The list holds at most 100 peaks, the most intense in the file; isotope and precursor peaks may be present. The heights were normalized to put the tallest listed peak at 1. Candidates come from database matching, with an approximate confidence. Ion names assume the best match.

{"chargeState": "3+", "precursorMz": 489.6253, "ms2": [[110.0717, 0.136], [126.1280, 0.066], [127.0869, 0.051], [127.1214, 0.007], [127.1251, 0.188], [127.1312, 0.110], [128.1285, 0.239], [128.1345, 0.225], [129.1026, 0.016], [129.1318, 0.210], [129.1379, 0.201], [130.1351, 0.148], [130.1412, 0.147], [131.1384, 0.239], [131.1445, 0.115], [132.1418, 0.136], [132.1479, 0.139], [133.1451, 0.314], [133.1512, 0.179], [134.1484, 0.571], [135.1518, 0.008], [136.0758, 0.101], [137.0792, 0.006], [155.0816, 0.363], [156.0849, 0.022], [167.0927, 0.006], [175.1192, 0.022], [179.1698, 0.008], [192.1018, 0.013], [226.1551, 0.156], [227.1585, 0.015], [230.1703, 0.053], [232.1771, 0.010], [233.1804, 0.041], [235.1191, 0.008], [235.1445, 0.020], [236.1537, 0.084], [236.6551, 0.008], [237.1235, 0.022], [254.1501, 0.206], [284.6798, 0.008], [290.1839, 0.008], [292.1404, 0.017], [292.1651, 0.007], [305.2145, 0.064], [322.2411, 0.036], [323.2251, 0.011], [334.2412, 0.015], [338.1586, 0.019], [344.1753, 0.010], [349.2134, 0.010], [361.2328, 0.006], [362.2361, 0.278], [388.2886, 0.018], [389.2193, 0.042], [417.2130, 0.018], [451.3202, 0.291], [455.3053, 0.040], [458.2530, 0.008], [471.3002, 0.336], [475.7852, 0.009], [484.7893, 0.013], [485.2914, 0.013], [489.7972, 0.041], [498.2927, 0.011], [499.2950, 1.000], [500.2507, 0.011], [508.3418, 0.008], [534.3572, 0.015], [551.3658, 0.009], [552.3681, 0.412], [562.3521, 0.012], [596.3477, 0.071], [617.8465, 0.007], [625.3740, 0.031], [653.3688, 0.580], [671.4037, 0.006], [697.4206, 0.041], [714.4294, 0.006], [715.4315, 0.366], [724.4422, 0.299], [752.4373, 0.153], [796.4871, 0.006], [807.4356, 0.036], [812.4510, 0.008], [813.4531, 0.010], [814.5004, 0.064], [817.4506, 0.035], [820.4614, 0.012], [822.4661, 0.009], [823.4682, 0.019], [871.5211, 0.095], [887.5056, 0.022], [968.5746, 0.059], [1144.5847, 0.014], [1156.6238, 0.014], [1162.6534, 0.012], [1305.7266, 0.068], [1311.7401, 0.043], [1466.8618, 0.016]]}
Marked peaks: 110.0717: imm. H, 126.1280: reporter, 127.0869: internal-PG-CO, 127.1214: reporter, 127.1251: reporter, 127.1312: reporter, 128.1285: reporter, 128.1345: reporter, 129.1318: reporter, 129.1379: reporter, 130.1351: reporter, 130.1412: reporter, 131.1384: reporter, 131.1445: reporter, 132.1418: reporter, 132.1479: reporter, 133.1451: reporter, 133.1512: reporter, 134.1484: reporter, 135.1518: reporter, 136.0758: imm. Y, 137.0792: imm. Y iso1, 155.0816: internal-PG, 156.0849: internal-PG iso1, 235.1191: internal-HP, 254.1501: internal-PGV, 292.1404: internal-HPG, 305.2145: intact tag, 334.2412: a1, 349.2134: y3-H2O²⁺, 362.2361: b1, 417.2130: internal-PGVY, 451.3202: y1, 458.2530: b6²⁺, 471.3002: a2, 475.7852: y6-H2O²⁺, 484.7893: y6²⁺, 485.2914: y6²⁺ iso1, 499.2950: b2, 534.3572: y2-H2O, 552.3681: y2, 596.3477: b3, 625.3740: a4, 653.3688: b4, 697.4206: y3-H2O, 715.4315: y3, 724.4422: a5, 752.4373: b5, 796.4871: y4-H2O, 814.5004: y4, 871.5211: y5, 968.5746: y6, 1466.8618: precursor
Peptide candidates: {"(tmtpro)-GHPGVYTK(tmtpro)": "99%"}
Theoretical neutral mass: 1465.8538 Da; Precursor error: +0.2 ppm; Intensity explained: 88%; Bonds covered: 7 of 7; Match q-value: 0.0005; Protein: Complement factor I-like (LOC103056264, A0A9F2R709); Position in protein: 574-581

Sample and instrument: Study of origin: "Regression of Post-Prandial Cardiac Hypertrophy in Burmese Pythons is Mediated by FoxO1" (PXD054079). Derived from Python bivittatus. Conditions of this sample: material: heart ventricle tissue; mixed: pooled feeding timepoints (TMT multiplex). Digestion was done with trypsin. Acquisition instrument: Q Exactive HF-X. Charge deconvolution was applied to those fragments whose charge was readable.